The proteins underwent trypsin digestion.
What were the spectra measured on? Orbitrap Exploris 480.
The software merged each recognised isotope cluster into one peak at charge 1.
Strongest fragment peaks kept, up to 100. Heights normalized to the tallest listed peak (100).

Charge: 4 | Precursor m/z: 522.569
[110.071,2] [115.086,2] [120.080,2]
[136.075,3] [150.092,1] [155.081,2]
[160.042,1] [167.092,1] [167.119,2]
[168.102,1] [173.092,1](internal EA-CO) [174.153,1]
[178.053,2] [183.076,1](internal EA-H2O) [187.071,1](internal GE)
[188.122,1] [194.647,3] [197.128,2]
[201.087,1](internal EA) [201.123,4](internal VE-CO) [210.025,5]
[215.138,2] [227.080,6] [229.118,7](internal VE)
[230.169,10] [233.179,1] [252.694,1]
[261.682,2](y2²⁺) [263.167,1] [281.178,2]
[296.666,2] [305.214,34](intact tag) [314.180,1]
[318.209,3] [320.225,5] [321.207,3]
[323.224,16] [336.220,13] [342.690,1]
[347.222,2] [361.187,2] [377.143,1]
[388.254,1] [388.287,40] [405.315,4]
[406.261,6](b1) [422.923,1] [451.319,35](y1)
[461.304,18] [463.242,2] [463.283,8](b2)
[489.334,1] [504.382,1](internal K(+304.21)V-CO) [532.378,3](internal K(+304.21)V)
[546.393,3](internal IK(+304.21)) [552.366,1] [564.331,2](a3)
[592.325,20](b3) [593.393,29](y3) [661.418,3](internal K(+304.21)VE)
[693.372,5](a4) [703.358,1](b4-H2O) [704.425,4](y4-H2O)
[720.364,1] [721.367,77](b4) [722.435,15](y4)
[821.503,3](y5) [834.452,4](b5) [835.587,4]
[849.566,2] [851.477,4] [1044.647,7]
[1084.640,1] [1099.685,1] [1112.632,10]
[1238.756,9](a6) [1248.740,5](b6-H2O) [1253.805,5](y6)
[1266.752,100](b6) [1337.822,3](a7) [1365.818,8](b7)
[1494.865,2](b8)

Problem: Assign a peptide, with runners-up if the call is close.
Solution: (+304.21)-TGEEIK(+304.21)VEAAK(+304.21) (very high, 99%)

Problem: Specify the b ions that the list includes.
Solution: b1, b2, b3, b4, b5, b6, b7 and b8.

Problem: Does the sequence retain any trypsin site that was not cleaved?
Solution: 1 missed: after K6.